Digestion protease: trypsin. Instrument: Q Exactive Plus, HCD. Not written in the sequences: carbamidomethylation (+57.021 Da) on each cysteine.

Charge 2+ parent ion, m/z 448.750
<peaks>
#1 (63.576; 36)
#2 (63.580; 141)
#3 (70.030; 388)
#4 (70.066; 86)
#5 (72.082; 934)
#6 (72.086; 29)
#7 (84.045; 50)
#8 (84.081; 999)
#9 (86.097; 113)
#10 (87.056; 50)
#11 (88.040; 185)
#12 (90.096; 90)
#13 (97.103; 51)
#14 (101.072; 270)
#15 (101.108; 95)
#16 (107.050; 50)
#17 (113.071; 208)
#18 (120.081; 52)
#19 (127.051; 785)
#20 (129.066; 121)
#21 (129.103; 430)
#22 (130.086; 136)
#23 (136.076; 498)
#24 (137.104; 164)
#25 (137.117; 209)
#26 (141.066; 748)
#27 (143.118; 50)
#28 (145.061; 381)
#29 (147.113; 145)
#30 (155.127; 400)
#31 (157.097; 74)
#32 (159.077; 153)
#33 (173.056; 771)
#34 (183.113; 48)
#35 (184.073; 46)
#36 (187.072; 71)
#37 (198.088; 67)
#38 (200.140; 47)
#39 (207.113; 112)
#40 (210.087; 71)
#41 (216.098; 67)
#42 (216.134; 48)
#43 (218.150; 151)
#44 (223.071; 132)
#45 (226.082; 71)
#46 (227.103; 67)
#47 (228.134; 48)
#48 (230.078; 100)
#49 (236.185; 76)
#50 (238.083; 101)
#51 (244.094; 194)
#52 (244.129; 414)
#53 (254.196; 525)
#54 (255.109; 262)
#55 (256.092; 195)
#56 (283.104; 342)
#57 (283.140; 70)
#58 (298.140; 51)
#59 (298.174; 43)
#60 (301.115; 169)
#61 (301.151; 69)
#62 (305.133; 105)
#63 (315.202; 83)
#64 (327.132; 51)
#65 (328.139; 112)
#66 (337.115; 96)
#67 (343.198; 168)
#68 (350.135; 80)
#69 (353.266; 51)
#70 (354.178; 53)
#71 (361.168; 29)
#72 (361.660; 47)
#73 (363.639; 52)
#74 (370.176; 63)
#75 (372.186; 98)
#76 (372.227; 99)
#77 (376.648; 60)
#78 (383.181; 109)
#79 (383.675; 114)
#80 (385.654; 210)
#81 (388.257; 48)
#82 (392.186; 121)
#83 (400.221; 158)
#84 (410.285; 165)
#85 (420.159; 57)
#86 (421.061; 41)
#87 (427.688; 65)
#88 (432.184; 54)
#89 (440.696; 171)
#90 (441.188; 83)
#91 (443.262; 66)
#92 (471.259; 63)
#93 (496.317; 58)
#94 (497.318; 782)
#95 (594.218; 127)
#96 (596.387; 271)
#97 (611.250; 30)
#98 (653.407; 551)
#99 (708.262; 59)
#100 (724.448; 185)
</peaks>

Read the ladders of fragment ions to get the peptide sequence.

The precursor is at m/z 448.750, its charge is 2+, and its neutral mass is 895.485 Da.

y ladder (C-terminus first), start = water + proton (19.018):
y1 155.127: +136.109 = K(+8.01)
y2 254.196: +99.069 = V
y3 353.266: +99.070 = V
y4 410.285: +57.019 = G
y5 497.318: +87.033 = S
y6 596.387: +99.069 = V
y7 653.407: +57.020 = G
y8 724.448: +71.041 = A
Taking the last y ion from MH+ leaves 172.04 = a gap (could be D + G, in either order)

For the b series, read from the N-terminus and start from a proton (1.007):
b2 173.056: +172.049 = a gap (could be D + G, in either order)
b3 244.094: +71.038 = A
b4 301.115: +57.021 = G

These steps get as far as (172.049 Da)AGVSGVVK[+8.0142], leaving the gaps open.

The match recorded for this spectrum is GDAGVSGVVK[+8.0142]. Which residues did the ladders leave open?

GD weighs 172.048, for the gap of 172.049.
Whole peptide: calculated 895.485 Da, measured 895.485.

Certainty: secure, 99%
Explained peaks: 72.08 is imm. V; 88.04 is imm. D; 137.12 is y1-H2O; 145.06 is a2; 155.13 is y1; 173.06 is b2; 216.10 is a3; 226.08 is b3-H2O; 228.13 is int. AGV; 236.19 is y2-H2O; 244.09 is b3; 244.13 is int. GVS; 254.20 is y2; 283.10 is b4-H2O; 301.12 is b4; 301.15 is int. GVSG; 343.20 is int. VSGV; 353.27 is y3; 410.29 is y4; 497.32 is y5; 596.39 is y6; 653.41 is y7; 724.45 is y8